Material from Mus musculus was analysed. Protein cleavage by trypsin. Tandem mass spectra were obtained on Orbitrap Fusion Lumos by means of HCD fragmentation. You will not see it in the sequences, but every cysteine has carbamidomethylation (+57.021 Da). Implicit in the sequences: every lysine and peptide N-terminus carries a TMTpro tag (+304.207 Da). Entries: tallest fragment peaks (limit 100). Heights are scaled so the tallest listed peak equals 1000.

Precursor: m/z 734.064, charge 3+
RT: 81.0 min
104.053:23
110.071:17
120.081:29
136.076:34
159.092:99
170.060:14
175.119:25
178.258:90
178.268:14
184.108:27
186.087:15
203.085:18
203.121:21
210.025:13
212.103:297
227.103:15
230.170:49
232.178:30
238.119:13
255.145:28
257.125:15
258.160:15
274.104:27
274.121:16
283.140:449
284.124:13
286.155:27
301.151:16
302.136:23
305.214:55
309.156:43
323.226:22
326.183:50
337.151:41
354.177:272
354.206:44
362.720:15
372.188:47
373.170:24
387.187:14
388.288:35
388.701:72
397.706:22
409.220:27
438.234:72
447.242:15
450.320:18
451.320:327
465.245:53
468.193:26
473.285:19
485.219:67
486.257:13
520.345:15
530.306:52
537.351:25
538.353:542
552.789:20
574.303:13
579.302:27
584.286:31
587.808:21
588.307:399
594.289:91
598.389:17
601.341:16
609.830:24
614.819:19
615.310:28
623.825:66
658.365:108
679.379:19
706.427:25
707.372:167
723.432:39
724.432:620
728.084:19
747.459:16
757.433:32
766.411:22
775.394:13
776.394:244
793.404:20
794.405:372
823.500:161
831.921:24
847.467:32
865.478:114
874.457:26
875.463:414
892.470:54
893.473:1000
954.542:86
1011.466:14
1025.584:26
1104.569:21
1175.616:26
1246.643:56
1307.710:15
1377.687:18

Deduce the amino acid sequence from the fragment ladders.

Charge 3+ and m/z 734.064 put the neutral mass of the precursor at 2199.170 Da.

The y series goes from the C-terminus, and its starting value is water plus a proton (19.018):
y1 451.320: +432.302 = K(+304.21)
y2 538.353: +87.033 = S
y3 724.432: +186.079 = W
y4 823.500: +99.068 = V
y5 954.542: +131.042 = M
y6 1025.584: +71.042 = A
y? 1307.710: +282.126 = residues left unassigned
Subtracting the last y ion from MH+: 892.47 = residues left unassigned

b series from the N-terminal end, starting value H+ (1.007):
b1 465.245: +464.238 = C(+57.02) with the terminal +304.21
b2 594.289: +129.044 = E
b3 707.372: +113.083 = L/I
b4 794.405: +87.033 = S
b5 893.473: +99.068 = V
b7 1104.569: +211.096 = possibly N + P (order not shown)
b8 1175.616: +71.047 = A
b9 1246.643: +71.027 = A
b10 1377.687: +131.044 = M

Result: CELSV<211.096>AAMVWSK, incomplete where a mass is shown. Mass does not tell L from I, so L stands for either.

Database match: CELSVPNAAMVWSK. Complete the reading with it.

PN accounts for the 211.096 gap (calc. 211.096).
The whole peptide comes to 2199.168 Da, against 2199.170 measured.

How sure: 0.99
Labelled peaks:
- Imm-M, 104.053
- Imm-W, 159.092
- internal PN-CO, 184.108
- internal NA, 186.087
- internal AM, 203.085
- internal PN, 212.103
- internal NAA, 257.125
- internal VW-CO, 258.160
- internal WS, 274.121
- internal PNA, 283.140
- internal VW, 286.155
- tag ion, 305.214
- internal PNAA, 354.177
- y3-NH3 2+, 354.206
- y3 2+, 362.720
- y1, 451.320
- b1, 465.245
- internal PNAAM, 485.219
- y2-H2O, 520.345
- y2, 538.353
- internal PNAAMV, 584.286
- b2, 594.289
- a3, 679.379
- y3-H2O, 706.427
- b3, 707.372
- y3, 724.432
- a4, 766.411
- b4-H2O, 776.394
- b4, 794.405
- y4, 823.500
- a5, 865.478
- b5-H2O, 875.463
- b5, 893.473
- y5, 954.542
- y6, 1025.584
- b7, 1104.569
- b8, 1175.616
- b9, 1246.643
- y9, 1307.710
- b10, 1377.687